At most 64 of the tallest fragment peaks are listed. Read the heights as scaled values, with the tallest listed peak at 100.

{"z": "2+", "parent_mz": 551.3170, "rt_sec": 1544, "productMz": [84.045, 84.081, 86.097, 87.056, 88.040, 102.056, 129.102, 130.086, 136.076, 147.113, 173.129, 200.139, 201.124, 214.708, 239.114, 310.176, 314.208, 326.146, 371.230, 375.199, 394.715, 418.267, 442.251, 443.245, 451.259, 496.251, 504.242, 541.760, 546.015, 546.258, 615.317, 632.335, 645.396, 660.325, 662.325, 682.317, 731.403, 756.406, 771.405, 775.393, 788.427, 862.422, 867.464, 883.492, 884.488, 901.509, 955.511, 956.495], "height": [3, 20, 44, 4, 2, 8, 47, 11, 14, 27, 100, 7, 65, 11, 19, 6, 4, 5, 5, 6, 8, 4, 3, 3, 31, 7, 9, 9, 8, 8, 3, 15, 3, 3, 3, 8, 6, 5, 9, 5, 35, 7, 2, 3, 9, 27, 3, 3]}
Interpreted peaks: 147.113 y1, 375.199 y3, 504.242 y4, 632.335 y5, 731.403 y6, 788.427 y7, 394.715 y7^2+, 901.509 y8, 451.259 y8^2+, 201.124 b2, 314.208 b3, 371.230 b4, 129.102 y1-H2O, 130.086 y1-NH3, 771.405 y7-NH3, 883.492 y8-H2O, 884.488 y8-NH3, 442.251 y8-H2O^2+, 173.129 a2, 84.045 immonium E-H2O, 84.081 immonium K-NH3, 86.097 immonium L/I, 87.056 immonium N, 102.056 immonium E
First choice: SLLGVKENNK - 99%
Modified residues: none
Monoisotopic mass: 1100.6190 Da
Error: +0.4 ppm
Cleavages seen: 7 of 9
Protein's organism: Mus musculus
Observed mass: 1100.619 Da

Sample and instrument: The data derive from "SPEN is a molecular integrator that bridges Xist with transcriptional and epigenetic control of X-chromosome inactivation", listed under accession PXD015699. The sample originates from Mus musculus. Conditions of this sample: material: nuclear extract; extract: GFP-trap immunoprecipitate. The protease here was trypsin. Instrument: Q Exactive HF-X (fragmentation by HCD).